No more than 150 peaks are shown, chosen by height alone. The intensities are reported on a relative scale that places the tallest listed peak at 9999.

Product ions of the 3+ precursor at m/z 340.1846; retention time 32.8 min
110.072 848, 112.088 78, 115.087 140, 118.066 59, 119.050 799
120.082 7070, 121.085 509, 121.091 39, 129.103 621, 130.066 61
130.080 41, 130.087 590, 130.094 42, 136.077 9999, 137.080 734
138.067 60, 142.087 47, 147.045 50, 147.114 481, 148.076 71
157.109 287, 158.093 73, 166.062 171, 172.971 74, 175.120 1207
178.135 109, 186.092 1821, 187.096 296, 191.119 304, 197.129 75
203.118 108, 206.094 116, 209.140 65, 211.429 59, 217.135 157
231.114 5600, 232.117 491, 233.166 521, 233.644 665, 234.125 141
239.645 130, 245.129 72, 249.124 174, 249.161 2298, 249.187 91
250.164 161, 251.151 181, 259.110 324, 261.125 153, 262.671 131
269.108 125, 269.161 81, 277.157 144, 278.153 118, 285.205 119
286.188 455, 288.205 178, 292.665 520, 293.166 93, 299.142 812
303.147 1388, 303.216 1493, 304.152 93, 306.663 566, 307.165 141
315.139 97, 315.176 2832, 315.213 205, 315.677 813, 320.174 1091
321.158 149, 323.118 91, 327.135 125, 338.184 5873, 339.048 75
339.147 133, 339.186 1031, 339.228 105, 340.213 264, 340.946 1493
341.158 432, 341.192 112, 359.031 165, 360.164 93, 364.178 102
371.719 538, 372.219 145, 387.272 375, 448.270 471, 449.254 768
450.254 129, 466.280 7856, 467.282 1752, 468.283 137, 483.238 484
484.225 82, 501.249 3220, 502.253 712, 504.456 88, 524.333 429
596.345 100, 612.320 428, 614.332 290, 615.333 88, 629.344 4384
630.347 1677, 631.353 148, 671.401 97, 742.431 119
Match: EFLYYRK (99%)
Modified residues: none
Elemental formula: C50H71N11O12
Monoisotopic mass: 1017.5284 Da
Bond coverage: 5 of 6
Protein match: SURP and G-patch domain-containing protein 1 (SUGP1, Q8IWZ8)
Residues: 230-236
Species: Homo sapiens
Measured neutral mass: 1017.532 Da
Residues whose order the peaks leave open: E1-F2
Fragment matches: 147.114 -> y1, 303.216 -> y2, 466.280 -> y3, 233.644 -> y3^2+, 629.344 -> y4, 315.176 -> y4^2+, 742.431 -> y5, 371.719 -> y5^2+, 129.103 -> y1-H2O, 130.087 -> y1-NH3, 285.205 -> y2-H2O, 286.188 -> y2-NH3, 448.270 -> y3-H2O, 449.254 -> y3-NH3, 612.320 -> y4-NH3, 306.663 -> y4-NH3^2+, 259.110 -> b2-H2O, 249.124 -> a2, 249.161 -> internal LY-CO, 277.157 -> internal LY, 299.142 -> internal YY-CO, 320.174 -> internal YR, 327.135 -> internal YY, 483.238 -> internal YYR, 112.088 -> imm(R-NH3), 120.082 -> imm(F), 136.077 -> imm(Y), 121.085 -> imm(F) iso1, 137.080 -> imm(Y) iso1, 250.164 -> internal LY-CO iso1, 307.165 -> y4-NH3^2+ iso1, 315.677 -> y4^2+ iso1, 372.219 -> y5^2+ iso1, 450.254 -> y3-NH3 iso1, 467.282 -> y3 iso1, 468.283 -> y3 iso2, 630.347 -> y4 iso1, 631.353 -> y4 iso2

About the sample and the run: The sample was taken from Homo sapiens. Protease: trypsin. Fragmentation type: HCD.